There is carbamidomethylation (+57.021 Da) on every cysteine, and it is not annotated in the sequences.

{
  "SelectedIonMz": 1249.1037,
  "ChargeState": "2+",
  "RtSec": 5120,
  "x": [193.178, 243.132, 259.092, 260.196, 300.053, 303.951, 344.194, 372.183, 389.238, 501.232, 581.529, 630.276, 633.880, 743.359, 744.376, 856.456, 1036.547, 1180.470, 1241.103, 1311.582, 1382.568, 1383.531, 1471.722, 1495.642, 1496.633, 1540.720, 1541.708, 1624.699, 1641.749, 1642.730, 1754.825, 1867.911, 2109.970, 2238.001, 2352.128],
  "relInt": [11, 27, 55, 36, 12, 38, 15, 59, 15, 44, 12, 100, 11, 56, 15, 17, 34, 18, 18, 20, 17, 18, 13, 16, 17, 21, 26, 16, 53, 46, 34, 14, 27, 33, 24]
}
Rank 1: [Gln->pyro-Glu]-QFLEELLTTQCDRFSQEEIK, probability 90%
Modifications: cyclisation to pyroglutamate on the N-terminus; Chemical formula: C109H169N27O38S; Intensity explained: 56%; Neutral mass: 2496.193 Da; Residues the ladder does not order: Q1-E4, T9-Q10, C11-D12, R13-E17, I19-K20
Peak annotations: 260.196 [y2]; 389.238 [y3]; 1036.547 [y8]; 1311.582 [y10]; 1540.720 [y12]; 1641.749 [y13]; 1754.825 [y14]; 1867.911 [y15]; 501.232 [b4]; 630.276 [b5]; 743.359 [b6]; 2238.001 [b18]; 344.194 [a3]; 243.132 [internal-LE]; 259.092 [internal-EE]

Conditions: The analysed material came from Mus musculus. The protease used was trypsin. Precursors were fragmented using HCD; instrument: Q Exactive HF.